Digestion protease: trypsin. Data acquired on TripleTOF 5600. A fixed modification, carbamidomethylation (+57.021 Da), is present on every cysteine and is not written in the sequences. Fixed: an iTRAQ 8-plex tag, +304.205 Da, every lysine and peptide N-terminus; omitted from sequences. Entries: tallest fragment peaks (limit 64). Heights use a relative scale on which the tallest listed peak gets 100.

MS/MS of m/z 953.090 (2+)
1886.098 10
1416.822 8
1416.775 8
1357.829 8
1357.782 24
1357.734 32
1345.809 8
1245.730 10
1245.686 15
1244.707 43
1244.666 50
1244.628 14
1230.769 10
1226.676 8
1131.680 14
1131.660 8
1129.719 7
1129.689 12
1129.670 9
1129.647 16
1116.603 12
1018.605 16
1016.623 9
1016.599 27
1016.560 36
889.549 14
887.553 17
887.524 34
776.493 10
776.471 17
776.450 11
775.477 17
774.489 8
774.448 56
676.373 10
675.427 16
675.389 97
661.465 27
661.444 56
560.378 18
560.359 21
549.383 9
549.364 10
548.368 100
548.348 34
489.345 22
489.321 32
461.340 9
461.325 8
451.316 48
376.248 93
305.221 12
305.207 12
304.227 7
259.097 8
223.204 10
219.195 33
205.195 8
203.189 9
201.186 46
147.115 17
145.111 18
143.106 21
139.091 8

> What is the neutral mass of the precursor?
Using (m/z − 1.00728) × 2, the mass is 1904.165 Da.

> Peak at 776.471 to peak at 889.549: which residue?
The observed gap, 113.078, agrees with the residue mass of leucine or isoleucine (L/I), 113.084.

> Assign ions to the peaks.
- b1, 376.248
- y1, 451.316
- a2, 461.340
- y2, 548.368
- b3, 560.378
- y3, 661.465
- b4, 675.389
- y4, 776.471
- b6, 887.553
- y5, 889.549
- b7, 1016.599
- y6, 1018.605
- b8, 1129.670
- y7, 1131.680
- b9-H2O, 1226.676
- y8, 1230.769
- b9, 1244.707
- y9, 1345.809
- b10, 1357.782
- y10, 1416.822

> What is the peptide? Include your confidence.
ALADVLEIDLPK (99%)

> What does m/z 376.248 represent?
Identity of m/z 376.248: b1 - the first residue (A), charge 1+.

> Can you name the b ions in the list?
b1, b3, b4, b6, b7, b8, b9 and b10.